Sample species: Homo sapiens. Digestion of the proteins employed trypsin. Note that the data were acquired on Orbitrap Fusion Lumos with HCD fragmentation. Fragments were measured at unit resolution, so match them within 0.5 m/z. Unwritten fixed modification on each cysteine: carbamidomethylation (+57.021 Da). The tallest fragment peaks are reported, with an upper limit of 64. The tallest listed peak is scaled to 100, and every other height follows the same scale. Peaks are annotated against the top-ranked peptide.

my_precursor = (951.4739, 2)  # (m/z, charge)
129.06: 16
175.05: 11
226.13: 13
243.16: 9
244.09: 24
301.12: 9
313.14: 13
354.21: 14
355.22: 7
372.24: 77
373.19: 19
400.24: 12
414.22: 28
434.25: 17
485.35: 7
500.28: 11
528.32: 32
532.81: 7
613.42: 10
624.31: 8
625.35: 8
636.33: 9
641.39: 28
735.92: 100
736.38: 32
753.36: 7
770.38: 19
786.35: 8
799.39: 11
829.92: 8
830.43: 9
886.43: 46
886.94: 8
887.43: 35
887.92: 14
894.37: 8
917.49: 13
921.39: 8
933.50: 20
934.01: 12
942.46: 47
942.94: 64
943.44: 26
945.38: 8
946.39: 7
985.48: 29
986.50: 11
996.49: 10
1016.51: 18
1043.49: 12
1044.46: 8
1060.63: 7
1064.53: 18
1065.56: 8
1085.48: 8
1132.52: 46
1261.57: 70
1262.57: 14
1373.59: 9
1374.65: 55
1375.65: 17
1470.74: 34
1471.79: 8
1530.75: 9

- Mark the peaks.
  175.05 = y1, 434.25 = y3, 636.33 = y5, 799.39 = y6, 886.43 = y7, 985.48 = y8, 1132.52 = y9, 1261.57 = y10, 1374.65 = y11, 1530.75 = y13, 830.43 = y14++, 887.92 = y15++, 243.16 = b2, 372.24 = b3, 528.32 = b5, 641.39 = b6, 770.38 = b7, 917.49 = b8, 1016.51 = b9, 226.13 = b2-NH3, 354.21 = b3-H2O, 624.31 = b6-NH3, 753.36 = b7-NH3, 1085.48 = b10-H2O, 500.28 = a5, 613.42 = a6, 942.94 = prec-H2O++, 373.19 = b3 isotope, 986.50 = y8 isotope, 1262.57 = y10 isotope, 1375.65 = y11 isotope

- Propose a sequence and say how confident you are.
  KNEGVIEFVSYSDMKR (99%)